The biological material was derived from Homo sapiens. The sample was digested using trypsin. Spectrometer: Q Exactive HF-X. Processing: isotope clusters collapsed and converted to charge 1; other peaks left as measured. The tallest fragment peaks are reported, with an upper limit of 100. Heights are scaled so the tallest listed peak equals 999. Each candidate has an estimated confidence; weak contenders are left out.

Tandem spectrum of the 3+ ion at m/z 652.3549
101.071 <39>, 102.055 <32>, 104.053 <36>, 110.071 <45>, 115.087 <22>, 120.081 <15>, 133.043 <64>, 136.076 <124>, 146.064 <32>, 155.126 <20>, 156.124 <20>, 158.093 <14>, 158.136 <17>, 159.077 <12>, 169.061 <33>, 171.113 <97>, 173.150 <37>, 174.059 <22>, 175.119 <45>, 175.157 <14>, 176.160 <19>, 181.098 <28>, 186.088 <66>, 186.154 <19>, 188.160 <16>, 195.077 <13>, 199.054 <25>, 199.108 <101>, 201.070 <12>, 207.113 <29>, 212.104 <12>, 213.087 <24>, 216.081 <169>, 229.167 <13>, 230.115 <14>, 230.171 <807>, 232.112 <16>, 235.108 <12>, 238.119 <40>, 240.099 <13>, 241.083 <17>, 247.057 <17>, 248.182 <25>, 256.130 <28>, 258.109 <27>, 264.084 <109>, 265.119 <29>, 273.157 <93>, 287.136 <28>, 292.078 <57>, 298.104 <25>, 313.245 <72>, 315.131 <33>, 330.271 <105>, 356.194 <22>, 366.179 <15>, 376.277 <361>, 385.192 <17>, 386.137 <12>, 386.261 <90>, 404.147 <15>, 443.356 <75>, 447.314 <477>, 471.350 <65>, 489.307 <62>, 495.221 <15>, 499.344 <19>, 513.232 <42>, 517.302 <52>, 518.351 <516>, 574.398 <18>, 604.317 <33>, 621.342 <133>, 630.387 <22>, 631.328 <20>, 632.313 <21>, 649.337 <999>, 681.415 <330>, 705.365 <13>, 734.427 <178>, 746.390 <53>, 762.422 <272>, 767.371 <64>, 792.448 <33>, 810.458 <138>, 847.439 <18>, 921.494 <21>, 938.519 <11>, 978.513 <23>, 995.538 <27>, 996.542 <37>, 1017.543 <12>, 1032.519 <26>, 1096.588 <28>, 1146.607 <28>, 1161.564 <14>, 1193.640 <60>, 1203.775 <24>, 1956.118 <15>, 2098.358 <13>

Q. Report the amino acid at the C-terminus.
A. Lysine, symbol K.

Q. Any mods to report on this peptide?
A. Yes: carbamidomethylation on C1, a TMT 6/10/11-plex tag on K3 and a TMT 6/10/11-plex tag on K13.

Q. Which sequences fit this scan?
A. C(+57.02)MK(+229.16)IPTGQEYAAK(+229.16) - very strong

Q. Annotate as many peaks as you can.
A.
m/z 376.277: y1
m/z 447.314: y2
m/z 518.351: y3
m/z 681.415: y4
m/z 810.458: y5
m/z 938.519: y6
m/z 995.538: y7
m/z 1096.588: y8
m/z 1193.640: y9
m/z 292.078: b2
m/z 649.337: b3
m/z 762.422: b4
m/z 1017.543: b7
m/z 792.448: y5-H2O
m/z 921.494: y6-NH3
m/z 978.513: y7-NH3
m/z 631.328: b3-H2O
m/z 632.313: b3-NH3
m/z 133.043: a1
m/z 264.084: a2
m/z 621.342: a3
m/z 734.427: a4
m/z 158.093: GQ-CO internal
m/z 159.077: TG internal
m/z 171.113: PT-CO internal
m/z 181.098: PT-H2O internal
m/z 186.088: GQ internal
m/z 199.108: PT internal
m/z 207.113: YA-CO internal
m/z 230.115: QE-CO internal
m/z 235.108: YA internal
m/z 238.119: PTG-H2O internal
m/z 240.099: QE-H2O internal
m/z 256.130: PTG internal
m/z 258.109: QE internal
m/z 287.136: TGQ internal
m/z 315.131: GQE internal
m/z 443.356: K(+229.16)I-CO internal
m/z 471.350: K(+229.16)I internal
m/z 489.307: MK(+229.16) internal
m/z 513.232: PTGQE internal
m/z 101.071: immonium Q
m/z 102.055: immonium E
m/z 104.053: immonium M
m/z 136.076: immonium Y
m/z 230.171: whole tag